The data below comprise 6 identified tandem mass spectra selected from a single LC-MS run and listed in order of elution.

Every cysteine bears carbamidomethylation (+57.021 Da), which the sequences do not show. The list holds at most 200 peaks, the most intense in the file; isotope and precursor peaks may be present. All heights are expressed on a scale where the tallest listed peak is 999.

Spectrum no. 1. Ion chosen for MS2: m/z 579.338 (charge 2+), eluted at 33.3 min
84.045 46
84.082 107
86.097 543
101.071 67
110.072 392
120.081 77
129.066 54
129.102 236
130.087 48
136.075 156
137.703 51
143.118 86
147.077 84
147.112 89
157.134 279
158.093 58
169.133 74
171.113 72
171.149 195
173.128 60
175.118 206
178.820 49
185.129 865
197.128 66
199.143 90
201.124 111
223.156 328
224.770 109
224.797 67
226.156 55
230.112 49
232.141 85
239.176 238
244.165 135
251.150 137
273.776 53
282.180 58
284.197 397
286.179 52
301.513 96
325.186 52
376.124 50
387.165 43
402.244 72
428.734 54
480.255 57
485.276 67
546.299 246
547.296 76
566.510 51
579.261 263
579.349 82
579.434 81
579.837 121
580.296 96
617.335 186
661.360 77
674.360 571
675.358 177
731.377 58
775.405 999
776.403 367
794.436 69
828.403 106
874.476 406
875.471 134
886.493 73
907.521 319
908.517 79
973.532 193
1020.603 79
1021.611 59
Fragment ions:
mz,ion
775.405,y9
185.129,b2
674.360,y8
86.097,imm. L/I
874.476,y10
284.197,b3
776.403,y9 isotope
157.134,a2
546.299,y6
175.118,y1
171.149,int VV-CO
973.532,y11
617.335,y7
675.358,y8 isotope
201.124,int VT
199.143,int VV
143.118,int AV-CO
232.141,y2
402.244,y4
171.113,int AV
101.071,int GA-CO
173.128,int VT-CO
158.093,y1-NH3
129.066,int GA
428.734,y10-H2O 2+
230.112,int TGA
Candidate peptides:
* IAVVTGAGSGIGR (confidence 99%)
Modifications: none | Backbone bonds with an ion: 9 of 12 | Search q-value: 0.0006 | Taxon: Streptomyces peucetius

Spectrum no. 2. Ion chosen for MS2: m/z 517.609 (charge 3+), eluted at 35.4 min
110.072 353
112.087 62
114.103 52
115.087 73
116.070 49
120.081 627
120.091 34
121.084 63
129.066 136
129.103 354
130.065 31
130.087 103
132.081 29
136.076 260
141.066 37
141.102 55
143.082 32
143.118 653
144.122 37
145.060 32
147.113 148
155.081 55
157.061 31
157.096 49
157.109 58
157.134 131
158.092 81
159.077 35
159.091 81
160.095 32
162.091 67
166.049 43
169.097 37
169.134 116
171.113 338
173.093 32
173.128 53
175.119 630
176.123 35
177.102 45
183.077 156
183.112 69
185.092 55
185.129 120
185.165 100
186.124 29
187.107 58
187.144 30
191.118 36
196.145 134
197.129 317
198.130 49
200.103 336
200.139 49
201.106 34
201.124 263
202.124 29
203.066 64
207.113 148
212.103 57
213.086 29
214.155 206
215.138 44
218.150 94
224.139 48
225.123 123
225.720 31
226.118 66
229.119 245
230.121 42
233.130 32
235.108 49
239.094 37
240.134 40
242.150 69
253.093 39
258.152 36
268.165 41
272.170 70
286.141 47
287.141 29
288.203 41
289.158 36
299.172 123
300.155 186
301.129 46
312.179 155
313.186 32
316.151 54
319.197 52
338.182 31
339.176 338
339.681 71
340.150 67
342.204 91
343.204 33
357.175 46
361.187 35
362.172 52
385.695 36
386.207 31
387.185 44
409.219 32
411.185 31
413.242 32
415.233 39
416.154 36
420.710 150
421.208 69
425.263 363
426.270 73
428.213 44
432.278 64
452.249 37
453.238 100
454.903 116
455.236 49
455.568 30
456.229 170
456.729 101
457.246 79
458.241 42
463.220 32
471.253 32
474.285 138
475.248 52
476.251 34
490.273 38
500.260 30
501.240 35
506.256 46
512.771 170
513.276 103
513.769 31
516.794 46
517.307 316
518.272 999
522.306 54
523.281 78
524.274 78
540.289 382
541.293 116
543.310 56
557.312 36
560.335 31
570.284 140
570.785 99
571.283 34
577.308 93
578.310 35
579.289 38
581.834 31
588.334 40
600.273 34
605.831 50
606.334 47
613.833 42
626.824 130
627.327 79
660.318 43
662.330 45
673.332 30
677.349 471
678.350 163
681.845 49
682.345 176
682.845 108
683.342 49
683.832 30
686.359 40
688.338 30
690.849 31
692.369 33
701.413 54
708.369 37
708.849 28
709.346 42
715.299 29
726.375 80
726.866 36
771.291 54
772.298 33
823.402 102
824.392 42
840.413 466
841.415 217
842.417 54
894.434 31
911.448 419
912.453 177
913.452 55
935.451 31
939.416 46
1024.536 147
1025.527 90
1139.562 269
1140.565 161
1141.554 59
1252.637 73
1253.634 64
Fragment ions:
mz,ion
143.118,a2
175.119,y1
677.349,y5
840.413,y6
911.448,y7
540.289,y4
425.263,y3
110.072,imm. H
339.176,y5 2+
171.113,b2
200.103,int AQ
1139.562,y9
201.124,int ID-CO
136.076,imm. Y
229.119,int ID
841.415,y6 isotope
214.155,int QI-CO
300.155,int DLA
912.453,y7 isotope
682.345,y11-NH3 2+
456.229,y7 2+
512.771,y8 2+
678.350,y5 isotope
1140.565,y9 isotope
312.179,y2
420.710,y6 2+
207.113,int AY-CO
1024.536,y8
570.284,y9 2+
157.134,int LA-CO
626.824,y10 2+
299.172,b3
185.129,int LA
541.293,y4 isotope
682.845,y11-NH3 2+ isotope
513.276,y8 2+ isotope
456.729,y7 2+ isotope
570.785,y9 2+ isotope
342.204,int IDL
158.092,y1-NH3
726.375,y12 2+
627.327,y10 2+ isotope
1252.637,y10
426.270,y3 isotope
242.150,int QI
421.208,y6 2+ isotope
1253.634,y10 isotope
112.087,imm. R-NH3
157.109,y1-H2O
913.452,y7 2nd isotope
842.417,y6 2nd isotope
235.108,int AY
683.342,y11-NH3 2+ 2nd isotope
681.845,y11-H2O 2+
301.129,int YH
357.175,int QID
428.213,int AQID
660.318,y5-NH3
230.121,int ID isotope
253.093,int HD
144.122,a2 isotope
416.154,int YHD
176.123,y1 isotope
571.283,y9 2+ 2nd isotope
201.106,int AQ isotope
343.204,int IDL isotope
413.242,int IDLA
313.186,int AQI
463.220,int DLAY
690.849,y11 2+
Candidate peptides:
* VAQIDLAYHDIHR (confidence 99%)
Modifications: none | Backbone bonds with an ion: 12 of 12 | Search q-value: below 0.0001 | Taxon: Streptomyces peucetius

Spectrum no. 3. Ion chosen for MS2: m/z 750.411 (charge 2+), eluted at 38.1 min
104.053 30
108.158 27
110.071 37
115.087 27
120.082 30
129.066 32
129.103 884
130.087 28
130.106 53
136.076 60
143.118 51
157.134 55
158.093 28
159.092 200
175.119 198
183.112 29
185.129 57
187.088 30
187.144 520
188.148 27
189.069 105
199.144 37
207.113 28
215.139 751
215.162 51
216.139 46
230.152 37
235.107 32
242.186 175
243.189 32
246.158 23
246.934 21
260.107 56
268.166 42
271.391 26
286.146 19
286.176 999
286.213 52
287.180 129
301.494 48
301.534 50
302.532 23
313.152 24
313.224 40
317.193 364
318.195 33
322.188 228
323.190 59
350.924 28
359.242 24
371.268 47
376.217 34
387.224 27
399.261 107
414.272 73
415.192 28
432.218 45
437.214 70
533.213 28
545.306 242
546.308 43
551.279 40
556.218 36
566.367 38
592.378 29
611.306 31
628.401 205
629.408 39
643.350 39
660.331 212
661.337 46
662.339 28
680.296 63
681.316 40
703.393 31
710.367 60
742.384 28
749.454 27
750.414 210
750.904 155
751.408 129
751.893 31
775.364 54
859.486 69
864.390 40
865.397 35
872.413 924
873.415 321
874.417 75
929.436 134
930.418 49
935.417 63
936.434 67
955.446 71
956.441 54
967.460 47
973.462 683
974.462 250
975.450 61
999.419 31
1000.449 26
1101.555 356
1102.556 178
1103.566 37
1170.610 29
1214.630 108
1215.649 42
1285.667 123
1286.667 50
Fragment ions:
mz,ion
286.176,b3
872.413,y8
215.139,b2
973.462,y9
187.144,a2
317.193,y3
1101.555,y10
873.415,y8 isotope
974.462,y9 isotope
545.306,y5
660.331,y6
628.401,b6
175.119,y1
1102.556,y10 isotope
242.186,int LK
287.180,b3 isotope
1285.667,y12
1214.630,y11
399.261,b4
874.417,y8 2nd isotope
414.272,int ALKT
955.446,y9-H2O
185.129,int LA
157.134,int LA-CO
775.364,y7
956.441,y9-H2O isotope
1286.667,y12 isotope
371.268,a4
661.337,y6 isotope
432.218,y4
546.308,y5 isotope
268.166,b3-H2O
313.224,int ALK
551.279,y10 2+
629.408,b6 isotope
643.350,y12 2+
230.152,int KT
1103.566,y10 2nd isotope
318.195,y3 isotope
243.189,int LK isotope
662.339,y6 2nd isotope
158.093,y1-NH3
415.192,y4-NH3
188.148,a2 isotope
246.158,y2
Candidate peptides:
* TLALKTPDDLDAAR (confidence 99%)
Modifications: none | Backbone bonds with an ion: 12 of 13 | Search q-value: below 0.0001 | Taxon: Streptomyces peucetius
Likely interfering peptide: MGAWSADSKTNVATM[+15.9949]GADDFR, charge 3, m/z 749.67; its peaks: b2 189.069, b3 260.107, y2 322.188, y3 437.214, y6 680.296, y9 999.419

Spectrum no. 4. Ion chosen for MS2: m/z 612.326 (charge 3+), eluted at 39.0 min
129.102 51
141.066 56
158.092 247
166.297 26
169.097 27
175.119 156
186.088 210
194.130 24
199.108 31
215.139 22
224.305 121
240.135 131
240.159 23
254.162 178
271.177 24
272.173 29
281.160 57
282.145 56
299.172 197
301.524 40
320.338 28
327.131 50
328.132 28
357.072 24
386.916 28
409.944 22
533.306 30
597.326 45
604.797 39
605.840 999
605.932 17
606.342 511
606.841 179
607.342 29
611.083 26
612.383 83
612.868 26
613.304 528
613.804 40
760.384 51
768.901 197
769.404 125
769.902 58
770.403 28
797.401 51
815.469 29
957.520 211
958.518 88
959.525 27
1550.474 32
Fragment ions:
mz,ion
605.840,y11 2+
613.304,int PPMVTS
606.342,y11 2+ isotope
158.092,a2
957.520,y9
186.088,b2
768.901,y14 2+
299.172,b3
606.841,y11 2+ 2nd isotope
254.162,int PR
175.119,y1
769.404,y14 2+ isotope
958.518,y9 isotope
769.902,y14 2+ 2nd isotope
281.160,b3-H2O
282.145,b3-NH3
760.384,y14-NH3 2+
327.131,int PND
597.326,y11-NH3 2+
533.306,y5
607.342,y11 2+ 3rd isotope
770.403,y14 2+ 3rd isotope
959.525,y9 2nd isotope
271.177,a3
Candidate peptides:
* NAIPNDPRPPMVTSGLR (confidence 90%)
Modifications: none | Backbone bonds with an ion: 6 of 16 | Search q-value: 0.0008 | Taxon: Streptomyces peucetius

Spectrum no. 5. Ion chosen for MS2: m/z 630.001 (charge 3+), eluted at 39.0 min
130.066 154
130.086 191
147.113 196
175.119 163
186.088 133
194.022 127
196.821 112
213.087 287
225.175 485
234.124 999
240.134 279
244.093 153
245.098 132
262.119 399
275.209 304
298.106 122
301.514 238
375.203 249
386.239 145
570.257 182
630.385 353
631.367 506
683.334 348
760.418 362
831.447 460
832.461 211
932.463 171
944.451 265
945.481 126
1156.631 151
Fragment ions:
mz,ion
234.124,a2
831.447,y7
262.119,b2
760.418,y6
275.209,y2
213.087,int PD
944.451,b8
375.203,b3
147.113,y1
130.086,y1-NH3
244.093,int NE
1156.631,y10
386.239,y3-H2O
186.088,int AN
Candidate peptides:
* NFLKDNPDLANEIEKK (confidence 99%)
Modifications: none | Backbone bonds with an ion: 8 of 15 | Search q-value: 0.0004 | Taxon: Streptomyces peucetius

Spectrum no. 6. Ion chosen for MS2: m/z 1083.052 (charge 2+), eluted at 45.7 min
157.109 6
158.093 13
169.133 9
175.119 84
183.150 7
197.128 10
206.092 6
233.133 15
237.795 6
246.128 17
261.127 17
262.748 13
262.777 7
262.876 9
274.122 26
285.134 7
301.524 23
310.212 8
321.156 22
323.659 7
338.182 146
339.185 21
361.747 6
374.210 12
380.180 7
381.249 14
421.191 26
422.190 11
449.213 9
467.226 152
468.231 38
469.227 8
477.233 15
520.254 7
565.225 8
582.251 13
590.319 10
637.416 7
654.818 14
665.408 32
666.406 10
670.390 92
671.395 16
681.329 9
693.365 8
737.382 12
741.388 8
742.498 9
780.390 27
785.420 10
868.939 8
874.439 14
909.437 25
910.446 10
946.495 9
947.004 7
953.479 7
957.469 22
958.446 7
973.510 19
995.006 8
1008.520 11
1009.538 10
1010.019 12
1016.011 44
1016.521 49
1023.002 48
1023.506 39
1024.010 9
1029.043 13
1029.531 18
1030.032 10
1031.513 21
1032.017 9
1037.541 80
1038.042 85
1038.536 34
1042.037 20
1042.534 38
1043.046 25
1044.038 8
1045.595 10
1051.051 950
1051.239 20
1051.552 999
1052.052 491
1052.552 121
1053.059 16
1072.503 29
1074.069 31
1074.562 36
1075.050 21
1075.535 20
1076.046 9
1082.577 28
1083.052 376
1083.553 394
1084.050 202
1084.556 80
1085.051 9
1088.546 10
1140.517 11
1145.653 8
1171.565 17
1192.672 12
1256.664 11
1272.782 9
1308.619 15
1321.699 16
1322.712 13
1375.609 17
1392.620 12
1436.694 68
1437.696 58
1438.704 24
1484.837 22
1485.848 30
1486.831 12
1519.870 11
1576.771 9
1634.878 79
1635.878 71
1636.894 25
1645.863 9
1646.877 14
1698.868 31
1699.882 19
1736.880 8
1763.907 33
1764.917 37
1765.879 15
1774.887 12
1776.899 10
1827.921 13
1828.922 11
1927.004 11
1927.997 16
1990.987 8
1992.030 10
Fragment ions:
mz,ion
1051.552,parent-CH4SO 2+ isotope
1051.051,parent-CH4SO 2+
1052.052,parent-CH4SO 2+ 2nd isotope
1083.553,parent 2+ isotope
1083.052,parent 2+
1084.050,parent 2+ 2nd isotope
467.226,y3
338.182,y2
1052.552,parent-CH4SO 2+ 3rd isotope
175.119,y1
1084.556,parent 2+ 3rd isotope
1634.878,b15-CH4SO
1635.878,b15-CH4SO isotope
1436.694,y12
1437.696,y12 isotope
468.231,y3 isotope
665.408,b6-CH4SO
1698.868,b15
780.390,y6
909.437,y7
1636.894,b15-CH4SO 2nd isotope
1438.704,y12 2nd isotope
321.156,y2-NH3
339.185,y2 isotope
1699.882,b15 isotope
261.127,b2
233.133,a2
381.249,b4-CH4SO
1827.921,b16
582.251,y4
158.093,y1-NH3
1192.672,b11-CH4SO
374.210,b3
1828.922,b16 isotope
1256.664,b11
666.406,b6-CH4SO isotope
1009.538,y17 2+
910.446,y7 isotope
197.128,b2-CH4SO
449.213,y3-H2O
681.329,y5
1990.987,b17
693.365,b12 2+
310.212,b3-CH4SO
565.225,y4-NH3
157.109,y1-H2O
Candidate peptides:
* M[+15.9949]LIAQRPSLTEEVVDEYR (confidence 99%)
Modifications: oxidation on M1 | Backbone bonds with an ion: 11 of 17 | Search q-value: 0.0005 | Taxon: Streptomyces peucetius

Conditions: The analysed material came from Streptomyces peucetius subsp. caesius. Biomass lysed in SDS buffer, chloroform-methanol precipitation, RapiGest, DTT/iodoacetamide, trypsin digestion, StageTip C18 desalting; nanoLC (HSS T3 C18) on Q Exactive HF, positive DDA, MaxQuant LFQ. Protease: trypsin. Note that the data were acquired on Q Exactive HF with HCD fragmentation.